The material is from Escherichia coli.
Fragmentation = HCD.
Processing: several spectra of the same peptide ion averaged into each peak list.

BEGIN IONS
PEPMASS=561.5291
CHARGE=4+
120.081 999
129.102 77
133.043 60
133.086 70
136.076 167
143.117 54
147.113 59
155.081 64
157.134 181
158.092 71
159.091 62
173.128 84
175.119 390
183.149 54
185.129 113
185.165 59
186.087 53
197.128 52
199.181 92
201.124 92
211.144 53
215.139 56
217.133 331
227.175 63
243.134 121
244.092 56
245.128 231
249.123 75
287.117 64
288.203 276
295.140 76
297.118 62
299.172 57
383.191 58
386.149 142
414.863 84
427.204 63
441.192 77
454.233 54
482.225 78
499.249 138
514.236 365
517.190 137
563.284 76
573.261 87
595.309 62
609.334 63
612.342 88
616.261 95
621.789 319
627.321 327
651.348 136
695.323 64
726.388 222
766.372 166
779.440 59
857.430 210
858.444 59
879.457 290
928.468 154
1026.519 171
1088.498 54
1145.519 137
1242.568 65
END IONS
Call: ALENALLEFPGC[Carbamidomethyl]AMVISHDR, probability 0.99
Elemental formula: C97H155N27O30S2
Monoisotopic mass: 2242.0875 Da
Share of listed intensity explained: 71%
Bond coverage: 13 of 19
Protein's organism: Escherichia coli
Order not shown by the fragments: A1-L2, E3-A5, L6-E8, H18-D19
Fragment annotation: 175.119 -> y1, 427.204 -> y3, 514.236 -> y4, 627.321 -> y5, 726.388 -> y6, 857.430 -> y7, 928.468 -> y8, 1088.498 -> y9, 1145.519 -> y10, 573.261 -> y10++, 1242.568 -> y11, 621.789 -> y11++, 414.863 -> y11+++, 695.323 -> y12++, 185.129 -> b2, 499.249 -> b5, 158.092 -> y1-NH3, 482.225 -> b5-NH3, 595.309 -> b6-NH3, 157.134 -> a2, 155.081 -> internal PG, 173.128 -> internal IS-CO, 186.087 -> internal NA, 199.181 -> internal LL-CO, 201.124 -> internal IS, 215.139 -> internal LE-CO, 217.133 -> internal FP-CO, 227.175 -> internal LL, 243.134 -> internal LE, 244.092 -> internal EN, 245.128 -> internal FP, 299.172 -> internal NAL, 386.149 -> internal PGC[Carbamidomethyl]A, 517.190 -> internal PGC[Carbamidomethyl]AM, 616.261 -> internal PGC[Carbamidomethyl]AMV, 120.081 -> F immonium, 133.043 -> C(cam) immonium, 858.444 -> y7 13C